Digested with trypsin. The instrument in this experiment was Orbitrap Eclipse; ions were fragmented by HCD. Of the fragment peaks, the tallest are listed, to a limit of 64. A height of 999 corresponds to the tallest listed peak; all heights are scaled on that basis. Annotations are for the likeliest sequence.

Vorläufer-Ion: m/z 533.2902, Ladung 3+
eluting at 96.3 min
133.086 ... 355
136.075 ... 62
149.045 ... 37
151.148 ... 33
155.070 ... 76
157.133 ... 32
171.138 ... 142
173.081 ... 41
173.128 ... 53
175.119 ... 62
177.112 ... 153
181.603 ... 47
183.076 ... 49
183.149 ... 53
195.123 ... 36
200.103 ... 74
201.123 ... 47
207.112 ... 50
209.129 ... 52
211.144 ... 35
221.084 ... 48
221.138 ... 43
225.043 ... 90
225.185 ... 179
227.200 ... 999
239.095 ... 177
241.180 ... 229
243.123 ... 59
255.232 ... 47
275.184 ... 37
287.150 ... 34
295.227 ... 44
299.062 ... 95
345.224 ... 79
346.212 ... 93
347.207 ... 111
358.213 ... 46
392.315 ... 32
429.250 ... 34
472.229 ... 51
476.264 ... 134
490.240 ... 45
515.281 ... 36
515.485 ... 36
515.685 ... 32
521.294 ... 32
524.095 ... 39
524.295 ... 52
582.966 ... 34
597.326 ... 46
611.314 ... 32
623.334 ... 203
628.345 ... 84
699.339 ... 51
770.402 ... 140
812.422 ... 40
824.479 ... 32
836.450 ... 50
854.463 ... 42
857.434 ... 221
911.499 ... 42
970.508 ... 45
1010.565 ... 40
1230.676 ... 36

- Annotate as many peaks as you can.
  y1+	175.12
b2-NH3+	183.08
b2+	200.10
y3+	345.22
PLF internal	358.21
APLF internal	429.25
y4+	476.26
b6-NH3+	611.31
y5+	623.33
b6+	628.35
y6+	770.40
y7+	857.43
y10+	1230.68

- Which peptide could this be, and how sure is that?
  AQAPLFISFFMGLR
Est. probability: 0.99
Competing matches: none found

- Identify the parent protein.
  BcDNA.GH02220 (OXA1L, Q9Y171), residues 234 to 247.

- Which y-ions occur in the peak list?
  y1, y3, y4, y5, y6, y7 and y10.

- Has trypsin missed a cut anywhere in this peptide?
  No, none.